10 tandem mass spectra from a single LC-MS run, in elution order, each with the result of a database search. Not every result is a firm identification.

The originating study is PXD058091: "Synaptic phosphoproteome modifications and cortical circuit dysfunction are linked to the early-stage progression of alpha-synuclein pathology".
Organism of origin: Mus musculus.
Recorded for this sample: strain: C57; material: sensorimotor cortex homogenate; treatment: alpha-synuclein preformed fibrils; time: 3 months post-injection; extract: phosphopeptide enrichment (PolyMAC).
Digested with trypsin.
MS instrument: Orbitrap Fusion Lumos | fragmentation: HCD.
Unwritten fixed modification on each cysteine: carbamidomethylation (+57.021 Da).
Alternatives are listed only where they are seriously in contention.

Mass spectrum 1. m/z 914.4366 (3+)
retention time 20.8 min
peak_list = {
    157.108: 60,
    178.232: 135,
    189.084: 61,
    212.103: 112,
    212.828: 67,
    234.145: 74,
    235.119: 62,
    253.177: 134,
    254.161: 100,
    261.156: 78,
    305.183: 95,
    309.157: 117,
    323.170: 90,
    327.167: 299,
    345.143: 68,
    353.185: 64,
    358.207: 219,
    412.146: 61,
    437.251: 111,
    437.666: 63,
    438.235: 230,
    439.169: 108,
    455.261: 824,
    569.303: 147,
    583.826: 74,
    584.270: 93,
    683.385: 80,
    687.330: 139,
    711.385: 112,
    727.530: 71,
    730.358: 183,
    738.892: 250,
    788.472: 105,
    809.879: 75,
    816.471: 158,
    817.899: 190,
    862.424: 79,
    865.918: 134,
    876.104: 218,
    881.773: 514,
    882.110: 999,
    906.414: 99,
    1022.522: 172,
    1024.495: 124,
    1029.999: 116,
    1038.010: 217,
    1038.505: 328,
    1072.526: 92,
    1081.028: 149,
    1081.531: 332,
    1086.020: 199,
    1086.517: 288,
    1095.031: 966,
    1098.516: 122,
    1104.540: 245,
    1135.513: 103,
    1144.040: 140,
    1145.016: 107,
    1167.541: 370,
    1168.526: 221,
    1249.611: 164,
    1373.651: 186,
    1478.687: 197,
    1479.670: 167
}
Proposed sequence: RPNKQEESES[+79.9663]PVDRPLTENPPNK
P(correct): 90%
Elemental formula: C111H182N35O44P
Theoretical neutral mass: 2740.2818 Da
Taxon: Mus musculus
Stretches of unproven order: R1-P2, N3-E9, P11-E18, N22-K23
Fragment matches:
| m/z | ion |
|---|---|
| 261.156 | y2 |
| 358.207 | y3 |
| 455.261 | y4 |
| 569.303 | y5 |
| 738.892 | y13(2+) |
| 254.161 | b2 |
| 1098.516 | b9 |
| 437.251 | y4-18 |
| 438.235 | y4-17 |
| 1167.541 | b10-98 |
| 584.270 | b10-98(2+) |
| 1478.687 | b13-98 |
| 817.899 | b14-98(2+) |
| 906.414 | b15-18(2+) |
| 1038.010 | b18-98(2+) |
| 1095.031 | b19-98(2+) |
| 1135.513 | b19-17(2+) |
| 881.773 | precursor-98(3+) |
| 212.103 | PN internal |
| 309.157 | NPP internal |
| 345.143 | TEN internal |
| 882.110 | precursor-98(3+)+i |
| 1038.505 | b18-98(2+)+i |

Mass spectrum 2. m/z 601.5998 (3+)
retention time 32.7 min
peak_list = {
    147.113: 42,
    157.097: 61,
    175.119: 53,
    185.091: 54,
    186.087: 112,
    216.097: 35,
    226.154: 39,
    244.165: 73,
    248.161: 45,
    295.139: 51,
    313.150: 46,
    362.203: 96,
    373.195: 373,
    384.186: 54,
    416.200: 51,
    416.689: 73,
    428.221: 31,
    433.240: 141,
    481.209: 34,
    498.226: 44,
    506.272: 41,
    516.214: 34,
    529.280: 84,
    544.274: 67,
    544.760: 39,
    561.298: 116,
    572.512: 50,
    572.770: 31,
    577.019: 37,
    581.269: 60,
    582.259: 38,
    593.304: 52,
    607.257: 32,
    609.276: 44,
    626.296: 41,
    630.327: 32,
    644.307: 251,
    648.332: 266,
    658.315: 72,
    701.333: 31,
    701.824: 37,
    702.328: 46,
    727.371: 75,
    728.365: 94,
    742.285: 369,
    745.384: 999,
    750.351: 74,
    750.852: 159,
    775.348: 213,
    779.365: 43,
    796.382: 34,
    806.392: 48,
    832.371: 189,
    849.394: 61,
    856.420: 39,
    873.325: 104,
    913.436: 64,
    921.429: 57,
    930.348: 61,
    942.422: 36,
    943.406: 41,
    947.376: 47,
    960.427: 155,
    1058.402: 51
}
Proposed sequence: KSMS[+79.9663]LDMGQPSQANTK
P(correct): 60%
Runners-up: KS[+79.9663]MSLDMGQPSQANTK - 40%
The peaks do not settle the modification site.
Taxon: Mus musculus
Fragment matches, taking the likeliest candidate:
| m/z | ion |
|---|---|
| 147.113 | y1 |
| 248.161 | y2 |
| 362.203 | y3 |
| 433.240 | y4 |
| 561.298 | y5 |
| 648.332 | y6 |
| 745.384 | y7 |
| 373.195 | y7(2+) |
| 742.285 | b6 |
| 873.325 | b7 |
| 930.348 | b8 |
| 1058.402 | b9 |
| 544.274 | y5-17 |
| 727.371 | y7-18 |
| 856.420 | y8-17 |
| 428.221 | y8-18(2+) |
| 913.436 | y9-17 |
| 416.200 | b4-98 |
| 529.280 | b5-98 |
| 644.307 | b6-98 |
| 775.348 | b7-98 |
| 832.371 | b8-98 |
| 416.689 | b8-98(2+) |
| 960.427 | b9-98 |
| 157.097 | PS-28 internal |
| 185.091 | PS internal |
| 186.087 | GQ internal |
| 216.097 | SQ internal |
| 295.139 | QPS-18 internal |
| 313.150 | QPS internal |
| 384.186 | PSQA internal |

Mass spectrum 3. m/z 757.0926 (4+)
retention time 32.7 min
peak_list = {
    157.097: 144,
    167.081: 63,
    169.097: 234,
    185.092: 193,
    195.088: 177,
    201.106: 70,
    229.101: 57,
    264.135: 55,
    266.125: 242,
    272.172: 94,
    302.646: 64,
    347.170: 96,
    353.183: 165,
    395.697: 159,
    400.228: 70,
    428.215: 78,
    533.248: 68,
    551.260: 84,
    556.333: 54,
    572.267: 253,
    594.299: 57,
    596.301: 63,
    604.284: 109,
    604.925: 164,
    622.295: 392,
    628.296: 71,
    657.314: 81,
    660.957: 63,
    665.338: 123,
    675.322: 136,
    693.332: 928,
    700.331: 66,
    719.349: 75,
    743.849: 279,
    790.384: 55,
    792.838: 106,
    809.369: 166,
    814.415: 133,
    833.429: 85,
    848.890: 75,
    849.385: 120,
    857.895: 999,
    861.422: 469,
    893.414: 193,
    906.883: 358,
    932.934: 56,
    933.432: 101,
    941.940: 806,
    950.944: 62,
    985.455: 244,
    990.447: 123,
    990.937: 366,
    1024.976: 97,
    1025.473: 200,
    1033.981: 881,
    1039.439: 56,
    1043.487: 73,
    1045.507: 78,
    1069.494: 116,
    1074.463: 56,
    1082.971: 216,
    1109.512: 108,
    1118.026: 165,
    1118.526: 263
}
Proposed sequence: GHAPSTAAPAPSPAPMSSS[+79.9663]VQSDEERQPR
P(correct): 35%
Runners-up: GHAPSTAAPAPSPAPMSS[+79.9663]SVQSDEERQPR - 35%; GHAPSTAAPAPSPAPMSSSVQS[+79.9663]DEERQPR - 20%
The peaks do not settle the modification site.
Taxon: Mus musculus
Fragment matches, taking the likeliest candidate:
| m/z | ion |
|---|---|
| 272.172 | y2 |
| 400.228 | y3 |
| 556.333 | y4 |
| 814.415 | y6 |
| 792.838 | y13(2+) |
| 906.883 | y15(2+) |
| 604.925 | y15(3+) |
| 990.937 | y17(2+) |
| 660.957 | y17(3+) |
| 1082.971 | y19(2+) |
| 195.088 | b2 |
| 266.125 | b3 |
| 551.260 | b6 |
| 622.295 | b7 |
| 693.332 | b8 |
| 347.170 | b8(2+) |
| 790.384 | b9 |
| 395.697 | b9(2+) |
| 861.422 | b10 |
| 1045.507 | b12 |
| 700.331 | y12-98(2+) |
| 743.849 | y13-98(2+) |
| 809.369 | y14-98(2+) |
| 857.895 | y15-98(2+) |
| 893.414 | y16-98(2+) |
| 941.940 | y17-98(2+) |
| 985.455 | y18-98(2+) |
| 1033.981 | y19-98(2+) |
| 1074.463 | y19-17(2+) |
| 1069.494 | y20-98(2+) |
| 1118.026 | y21-98(2+) |
| 533.248 | b6-18 |
| 604.284 | b7-18 |
| 302.646 | b7-18(2+) |
| 675.322 | b8-18 |
| 594.299 | a7 |
| 665.338 | a8 |
| 833.429 | a10 |
| 157.097 | PS-28 internal |
| 167.081 | PS-18 internal |
| 169.097 | AP internal |
| 185.092 | PS internal |
| 201.106 | PM-28 internal |
| 229.101 | PM internal |
| 353.183 | PAPS internal |
| 428.215 | PSTAA internal |
| 1118.526 | y21-98(2+)+i |

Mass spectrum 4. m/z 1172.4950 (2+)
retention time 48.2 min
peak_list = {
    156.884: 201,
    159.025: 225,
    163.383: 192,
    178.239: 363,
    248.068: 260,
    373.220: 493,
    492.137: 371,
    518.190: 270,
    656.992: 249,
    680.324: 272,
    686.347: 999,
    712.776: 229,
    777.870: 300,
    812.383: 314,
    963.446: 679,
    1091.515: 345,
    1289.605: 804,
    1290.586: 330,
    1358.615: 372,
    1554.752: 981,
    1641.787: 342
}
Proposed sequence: SCDELSPVS[+79.9663]PTQGGYPSEPTR
P(correct): 99%
Elemental formula: C94H147N26O40PS
Theoretical neutral mass: 2342.9726 Da
Taxon: Mus musculus
Stretches of unproven order: S1-C2, D3-E4, L5-S9, P10-T11, G13-Y15, P16-E18, P19-R21
Fragment matches:
| m/z | ion |
|---|---|
| 373.220 | y3 |
| 686.347 | y6 |
| 963.446 | y9 |
| 1091.515 | y10 |
| 1289.605 | y12 |
| 248.068 | b2 |
| 492.137 | b4 |
| 1358.615 | y13-98 |
| 1554.752 | y15-98 |
| 777.870 | y15-98(2+) |
| 1641.787 | y16-98 |
| 518.190 | CDEL internal |

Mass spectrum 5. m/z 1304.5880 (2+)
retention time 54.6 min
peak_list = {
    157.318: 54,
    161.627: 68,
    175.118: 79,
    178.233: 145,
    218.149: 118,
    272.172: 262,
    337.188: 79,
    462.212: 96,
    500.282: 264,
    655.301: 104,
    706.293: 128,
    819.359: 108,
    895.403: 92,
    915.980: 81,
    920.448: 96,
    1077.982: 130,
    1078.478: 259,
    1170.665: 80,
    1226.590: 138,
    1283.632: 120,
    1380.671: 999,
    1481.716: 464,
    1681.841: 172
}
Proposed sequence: SS[+79.9663]SIDGSNVTVTPGPGEQTVDVEPR
P(correct): 25%
Runners-up: SSS[+79.9663]IDGSNVTVTPGPGEQTVDVEPR - 25%; SSSIDGS[+79.9663]NVTVTPGPGEQTVDVEPR - 20%; S[+79.9663]SSIDGSNVTVTPGPGEQTVDVEPR - 20%
The peaks do not settle the modification site.
Taxon: Mus musculus
Fragment matches, taking the likeliest candidate:
| m/z | ion |
|---|---|
| 175.118 | y1 |
| 272.172 | y2 |
| 500.282 | y4 |
| 1226.590 | y11 |
| 1283.632 | y12 |
| 1380.671 | y13 |
| 1481.716 | y14 |
| 1681.841 | y16 |

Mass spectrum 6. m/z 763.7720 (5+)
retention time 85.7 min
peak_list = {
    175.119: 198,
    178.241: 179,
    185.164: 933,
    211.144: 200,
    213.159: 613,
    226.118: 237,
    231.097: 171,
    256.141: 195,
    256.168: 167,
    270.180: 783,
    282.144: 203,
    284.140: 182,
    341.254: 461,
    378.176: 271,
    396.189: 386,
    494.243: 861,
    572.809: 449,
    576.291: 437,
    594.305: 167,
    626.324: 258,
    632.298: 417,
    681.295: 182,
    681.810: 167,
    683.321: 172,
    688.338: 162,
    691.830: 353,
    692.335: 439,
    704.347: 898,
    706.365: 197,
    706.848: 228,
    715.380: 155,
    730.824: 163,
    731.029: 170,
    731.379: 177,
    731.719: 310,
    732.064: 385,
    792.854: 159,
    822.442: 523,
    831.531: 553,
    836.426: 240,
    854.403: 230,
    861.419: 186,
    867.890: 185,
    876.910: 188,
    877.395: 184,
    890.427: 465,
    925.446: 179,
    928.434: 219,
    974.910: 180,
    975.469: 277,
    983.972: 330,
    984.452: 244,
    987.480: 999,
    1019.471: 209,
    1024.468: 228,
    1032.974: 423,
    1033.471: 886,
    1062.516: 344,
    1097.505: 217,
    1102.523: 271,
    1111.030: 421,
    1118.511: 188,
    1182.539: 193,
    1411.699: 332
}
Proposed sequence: IVGVPLELEQSTHRHT[+79.9663]PETEVPPSNPWQNWTR
P(correct): 45%
Runners-up: IVGVPLELEQS[+79.9663]THRHTPETEVPPSNPWQNWTR - 25%; IVGVPLELEQST[+79.9663]HRHTPETEVPPSNPWQNWTR - 10%; IVGVPLELEQSTHRHTPET[+79.9663]EVPPSNPWQNWTR - 5%
The peaks do not settle the modification site.
Taxon: Mus musculus
Fragment matches, taking the likeliest candidate:
| m/z | ion |
|---|---|
| 175.119 | y1 |
| 576.291 | y4 |
| 704.347 | y5 |
| 890.427 | y6 |
| 987.480 | y7 |
| 494.243 | y7(2+) |
| 691.830 | y11(2+) |
| 213.159 | b2 |
| 270.180 | b3 |
| 683.321 | y11-17(2+) |
| 185.164 | a2 |
| 256.168 | VGV internal |
| 282.144 | PPS internal |
| 396.189 | PPSN internal |
| 692.335 | y11(2+)+i |

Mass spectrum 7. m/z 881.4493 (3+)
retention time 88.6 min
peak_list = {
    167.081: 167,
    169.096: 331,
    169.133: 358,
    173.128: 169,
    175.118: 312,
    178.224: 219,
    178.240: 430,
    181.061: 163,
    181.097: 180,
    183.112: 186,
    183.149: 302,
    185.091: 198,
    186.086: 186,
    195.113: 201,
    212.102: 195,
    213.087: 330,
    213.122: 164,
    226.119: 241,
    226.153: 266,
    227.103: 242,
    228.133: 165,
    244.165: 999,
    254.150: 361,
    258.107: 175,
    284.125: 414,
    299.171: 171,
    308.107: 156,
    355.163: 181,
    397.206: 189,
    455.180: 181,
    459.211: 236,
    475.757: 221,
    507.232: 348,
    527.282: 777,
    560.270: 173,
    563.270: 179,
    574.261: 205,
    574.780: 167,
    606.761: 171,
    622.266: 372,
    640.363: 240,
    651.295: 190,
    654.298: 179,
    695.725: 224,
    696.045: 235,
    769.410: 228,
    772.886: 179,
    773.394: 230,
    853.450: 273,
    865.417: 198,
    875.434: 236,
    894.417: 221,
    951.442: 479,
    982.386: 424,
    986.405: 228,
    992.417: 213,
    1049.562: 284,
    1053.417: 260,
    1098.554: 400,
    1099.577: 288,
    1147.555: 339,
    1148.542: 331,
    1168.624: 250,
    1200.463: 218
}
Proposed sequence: IARLS[+79.9663]SGEGPVLANVSELELPADPK
P(correct): 50%
Runners-up: IARLSS[+79.9663]GEGPVLANVSELELPADPK - 35%
The peaks do not settle the modification site.
Taxon: Mus musculus
Fragment matches, taking the likeliest candidate:
| m/z | ion |
|---|---|
| 244.165 | y2 |
| 527.282 | y5 |
| 640.363 | y6 |
| 769.410 | y7 |
| 1098.554 | y10 |
| 894.417 | b8 |
| 951.442 | b9 |
| 1147.555 | b11 |
| 772.886 | b15(2+) |
| 226.153 | y2-18 |
| 853.450 | b9-98 |
| 475.757 | b10-98(2+) |
| 1049.562 | b11-98 |
| 875.434 | precursor-18(3+) |
| 254.150 | GPV internal |
| 284.125 | EGP internal |
| 299.171 | LAN internal |
| 397.206 | LPAD internal |
| 459.211 | SELE internal |
| 773.394 | b15(2+)+i |

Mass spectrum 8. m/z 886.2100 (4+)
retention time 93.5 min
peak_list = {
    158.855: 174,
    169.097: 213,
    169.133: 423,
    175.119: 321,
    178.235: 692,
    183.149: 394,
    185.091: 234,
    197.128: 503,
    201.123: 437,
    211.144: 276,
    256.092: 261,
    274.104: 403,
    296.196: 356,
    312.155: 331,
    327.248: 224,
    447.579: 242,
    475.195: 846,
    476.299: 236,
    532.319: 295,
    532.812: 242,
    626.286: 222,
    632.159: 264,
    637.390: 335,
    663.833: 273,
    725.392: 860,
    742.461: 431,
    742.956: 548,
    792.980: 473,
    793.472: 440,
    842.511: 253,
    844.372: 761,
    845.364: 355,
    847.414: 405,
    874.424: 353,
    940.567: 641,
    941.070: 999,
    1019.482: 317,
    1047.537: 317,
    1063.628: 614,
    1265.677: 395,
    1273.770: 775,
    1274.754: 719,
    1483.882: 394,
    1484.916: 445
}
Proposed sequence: DSAAPS[+79.9663]PIPASDSLSADPVVTPLPLPLKPGEPGLR
P(correct): 35%
Runners-up: DSAAPSPIPASDSLS[+79.9663]ADPVVTPLPLPLKPGEPGLR - 20%; DSAAPSPIPASDS[+79.9663]LSADPVVTPLPLPLKPGEPGLR - 15%; DSAAPSPIPAS[+79.9663]DSLSADPVVTPLPLPLKPGEPGLR - 15%
The peaks do not settle the modification site.
Taxon: Mus musculus
Fragment matches, taking the likeliest candidate:
| m/z | ion |
|---|---|
| 175.119 | y1 |
| 725.392 | y7 |
| 1063.628 | y10 |
| 532.319 | y10(2+) |
| 1273.770 | y12 |
| 637.390 | y12(2+) |
| 1483.882 | y14 |
| 742.461 | y14(2+) |
| 792.980 | y15(2+) |
| 842.511 | y16(2+) |
| 940.567 | y18(2+) |
| 274.104 | b3 |
| 256.092 | b3-18 |
| 296.196 | PVV internal |
| 312.155 | DPV internal |
| 475.195 | PS[+79.9663]PI internal |
| 742.956 | y14(2+)+i |
| 941.070 | y18(2+)+i |

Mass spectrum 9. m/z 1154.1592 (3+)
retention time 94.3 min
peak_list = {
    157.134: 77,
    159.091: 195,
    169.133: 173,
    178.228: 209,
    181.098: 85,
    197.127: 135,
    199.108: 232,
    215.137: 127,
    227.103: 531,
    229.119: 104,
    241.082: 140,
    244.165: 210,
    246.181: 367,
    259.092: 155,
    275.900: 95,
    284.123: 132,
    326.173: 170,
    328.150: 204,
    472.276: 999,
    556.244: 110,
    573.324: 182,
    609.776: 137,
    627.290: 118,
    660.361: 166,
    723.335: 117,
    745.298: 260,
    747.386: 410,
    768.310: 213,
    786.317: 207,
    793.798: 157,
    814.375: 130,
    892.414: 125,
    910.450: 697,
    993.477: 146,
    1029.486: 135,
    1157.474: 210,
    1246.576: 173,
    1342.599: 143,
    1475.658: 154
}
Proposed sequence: IGFPETAEEELEEIASENS[+79.9663]DS[+79.9663]IYSSTPEVK
P(correct): 15%
Runners-up: IGFPETAEEELEEIAS[+79.9663]ENSDS[+79.9663]IYSSTPEVK - 10%; IGFPETAEEELEEIAS[+79.9663]ENS[+79.9663]DSIYSSTPEVK - 10%; IGFPET[+79.9663]AEEELEEIASENSDS[+79.9663]IYSSTPEVK - 10%
The peaks do not settle the modification site.
Fragment matches, taking the likeliest candidate:
| m/z | ion |
|---|---|
| 246.181 | y2 |
| 472.276 | y4 |
| 573.324 | y5 |
| 660.361 | y6 |
| 747.386 | y7 |
| 910.450 | y8 |
| 793.798 | y13(2+) |
| 326.173 | PEV internal |
| 328.150 | PET internal |

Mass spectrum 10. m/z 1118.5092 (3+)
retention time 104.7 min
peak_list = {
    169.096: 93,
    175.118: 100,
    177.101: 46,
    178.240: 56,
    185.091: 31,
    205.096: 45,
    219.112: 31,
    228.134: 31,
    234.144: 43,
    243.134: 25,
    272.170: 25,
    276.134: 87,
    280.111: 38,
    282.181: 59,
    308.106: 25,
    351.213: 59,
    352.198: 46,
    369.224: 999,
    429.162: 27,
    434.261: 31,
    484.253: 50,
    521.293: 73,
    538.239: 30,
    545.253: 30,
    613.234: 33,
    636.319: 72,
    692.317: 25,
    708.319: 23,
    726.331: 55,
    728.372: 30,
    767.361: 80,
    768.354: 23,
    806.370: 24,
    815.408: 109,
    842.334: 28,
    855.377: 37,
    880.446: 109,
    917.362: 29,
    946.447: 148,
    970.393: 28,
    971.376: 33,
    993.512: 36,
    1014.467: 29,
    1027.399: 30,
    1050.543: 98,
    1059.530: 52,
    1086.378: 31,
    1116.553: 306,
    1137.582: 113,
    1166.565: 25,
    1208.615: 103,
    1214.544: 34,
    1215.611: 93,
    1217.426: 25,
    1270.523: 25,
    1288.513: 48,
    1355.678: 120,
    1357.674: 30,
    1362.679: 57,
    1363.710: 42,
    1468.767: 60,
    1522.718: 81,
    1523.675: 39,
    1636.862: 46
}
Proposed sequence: TTTS[+79.9663]EELEDMLESGNPAIFASGIIMDSSISK
P(correct): 30%
Runners-up: T[+79.9663]TTSEELEDMLESGNPAIFASGIIMDSSISK - 30%; TT[+79.9663]TSEELEDMLESGNPAIFASGIIMDSSISK - 20%; TTT[+79.9663]SEELEDMLESGNPAIFASGIIMDSSISK - 15%
The peaks do not settle the modification site.
Taxon: Mus musculus
Fragment matches, taking the likeliest candidate:
| m/z | ion |
|---|---|
| 234.144 | y2 |
| 434.261 | y4 |
| 521.293 | y5 |
| 636.319 | y6 |
| 767.361 | y7 |
| 880.446 | y8 |
| 993.512 | y9 |
| 1050.543 | y10 |
| 1137.582 | y11 |
| 1208.615 | y12 |
| 1355.678 | y13 |
| 1468.767 | y14 |
| 1636.862 | y16 |
| 1086.378 | b9 |
| 1217.426 | b10 |
| 185.091 | b2-18 |
| 282.181 | PAI internal |
Probably co-isolated: GFAFDCDDVNFTTDNLCFVGLMSMIDPPR/3 at m/z 1118.83, with y1 175.118, b2 205.096, y2 272.170, b3 276.134, y3 369.224, y4 484.253, y6 728.372, y7 815.408, y8 946.447, y9 1059.530, y10 1116.553, y13 1522.718